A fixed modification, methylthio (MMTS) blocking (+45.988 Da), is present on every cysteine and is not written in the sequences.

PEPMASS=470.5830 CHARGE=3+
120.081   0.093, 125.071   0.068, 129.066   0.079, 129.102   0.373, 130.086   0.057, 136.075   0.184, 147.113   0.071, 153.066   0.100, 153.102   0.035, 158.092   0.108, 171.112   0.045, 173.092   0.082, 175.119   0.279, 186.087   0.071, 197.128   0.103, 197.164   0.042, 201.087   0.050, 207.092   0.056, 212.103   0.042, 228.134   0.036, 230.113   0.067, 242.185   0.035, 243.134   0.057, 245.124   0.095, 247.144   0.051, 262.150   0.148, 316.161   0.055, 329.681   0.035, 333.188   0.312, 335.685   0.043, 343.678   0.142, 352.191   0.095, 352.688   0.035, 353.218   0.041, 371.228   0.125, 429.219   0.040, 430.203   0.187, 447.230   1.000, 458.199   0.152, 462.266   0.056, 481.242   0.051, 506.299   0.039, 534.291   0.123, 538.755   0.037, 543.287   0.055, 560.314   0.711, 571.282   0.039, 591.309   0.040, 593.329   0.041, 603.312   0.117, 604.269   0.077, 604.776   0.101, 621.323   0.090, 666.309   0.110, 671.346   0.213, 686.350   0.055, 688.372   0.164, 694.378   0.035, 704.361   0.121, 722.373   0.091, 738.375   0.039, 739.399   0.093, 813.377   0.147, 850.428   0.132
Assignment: KIEYSTQLNASR (confidence 99%)
Modifications: none | Calculated monoisotopic mass: 1408.7310 Da | Error: -2.7 ppm | Share of listed intensity explained: 65% | Precursor neutral mass: 1408.727 Da
Ions assigned:
120.081   0.093 = ?, 125.071   0.068 = ?, 129.066   0.079 = ?, 129.102   0.373 = ?, 130.086   0.057 = ?, 136.075   0.184 = imm Y, 147.113   0.071 = ?, 153.066   0.100 = ?, 153.102   0.035 = ?, 158.092   0.108 = y1-NH3, 171.112   0.045 = ?, 173.092   0.082 = ?, 175.119   0.279 = y1, 186.087   0.071 = internal NA, 197.128   0.103 = ?, 197.164   0.042 = ?, 201.087   0.050 = ?, 207.092   0.056 = ?, 212.103   0.042 = internal TQ-H2O, 228.134   0.036 = internal LN, 230.113   0.067 = internal TQ, 242.185   0.035 = b2, 243.134   0.057 = internal IE, 245.124   0.095 = y2-NH3, 247.144   0.051 = ?, 262.150   0.148 = y2, 316.161   0.055 = y3-NH3, 329.681   0.035 = ?, 333.188   0.312 = y3, 335.685   0.043 = y6-H2O^2+, 343.678   0.142 = ?, 352.191   0.095 = ?, 352.688   0.035 = ?, 353.218   0.041 = b3-H2O, 371.228   0.125 = b3, 429.219   0.040 = y4-H2O, 430.203   0.187 = y4-NH3, 447.230   1.000 = y4, 458.199   0.152 = ?, 462.266   0.056 = ?, 481.242   0.051 = ?, 506.299   0.039 = a4, 534.291   0.123 = b4, 538.755   0.037 = ?, 543.287   0.055 = y5-NH3, 560.314   0.711 = y5, 571.282   0.039 = ?, 591.309   0.040 = ?, 593.329   0.041 = a5, 603.312   0.117 = b5-H2O, 604.269   0.077 = ?, 604.776   0.101 = ?, 621.323   0.090 = b5, 666.309   0.110 = ?, 671.346   0.213 = y6-NH3, 686.350   0.055 = ?, 688.372   0.164 = y6, 694.378   0.035 = a6, 704.361   0.121 = b6-H2O, 722.373   0.091 = b6, 738.375   0.039 = ?, 739.399   0.093 = ?, 813.377   0.147 = ?, 850.428   0.132 = b7

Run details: The analysed material came from Marchantia polymorpha. Digestion enzyme: trypsin. MS/MS on Orbitrap Exploris 480, fragmentation by HCD.